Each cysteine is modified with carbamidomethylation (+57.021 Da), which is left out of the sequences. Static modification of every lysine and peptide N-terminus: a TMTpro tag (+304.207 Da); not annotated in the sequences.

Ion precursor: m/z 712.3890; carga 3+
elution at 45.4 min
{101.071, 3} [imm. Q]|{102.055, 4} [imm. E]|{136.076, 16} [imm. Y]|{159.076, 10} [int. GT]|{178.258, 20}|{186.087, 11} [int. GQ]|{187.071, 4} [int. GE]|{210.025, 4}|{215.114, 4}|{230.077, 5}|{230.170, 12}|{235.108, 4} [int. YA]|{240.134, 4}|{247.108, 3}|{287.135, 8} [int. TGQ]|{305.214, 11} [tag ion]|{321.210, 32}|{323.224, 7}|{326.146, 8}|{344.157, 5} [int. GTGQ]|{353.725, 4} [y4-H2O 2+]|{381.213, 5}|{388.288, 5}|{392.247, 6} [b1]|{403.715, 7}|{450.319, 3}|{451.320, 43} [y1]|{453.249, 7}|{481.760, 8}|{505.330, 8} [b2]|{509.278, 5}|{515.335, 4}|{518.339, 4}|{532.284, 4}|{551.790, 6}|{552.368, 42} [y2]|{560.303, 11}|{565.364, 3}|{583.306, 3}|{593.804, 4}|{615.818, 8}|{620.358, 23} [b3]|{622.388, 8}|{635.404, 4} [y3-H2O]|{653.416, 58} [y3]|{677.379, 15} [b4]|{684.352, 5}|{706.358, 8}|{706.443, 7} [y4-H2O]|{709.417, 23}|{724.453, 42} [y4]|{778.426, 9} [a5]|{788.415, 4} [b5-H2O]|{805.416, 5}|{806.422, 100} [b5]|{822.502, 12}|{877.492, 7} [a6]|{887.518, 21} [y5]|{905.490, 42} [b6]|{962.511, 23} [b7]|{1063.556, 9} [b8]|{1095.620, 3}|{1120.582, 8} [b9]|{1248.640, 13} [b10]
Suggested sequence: SLDGEVGTGQYATTK
Confidence in the match: confident
Also possible: nothing close
Modified residues: only the fixed ones | Elemental formula: C80[13C]14H153N19[15N]4O32 | Precursor mass error: +2.3 ppm | Explained intensity: 69%

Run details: The sample was taken from Mus musculus. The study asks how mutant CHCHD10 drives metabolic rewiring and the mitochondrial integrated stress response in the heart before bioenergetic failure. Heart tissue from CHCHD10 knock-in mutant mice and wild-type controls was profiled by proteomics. Conditions of this sample: material: heart. Digestion enzyme: trypsin. Note that the data were acquired on Orbitrap Fusion Lumos with HCD fragmentation.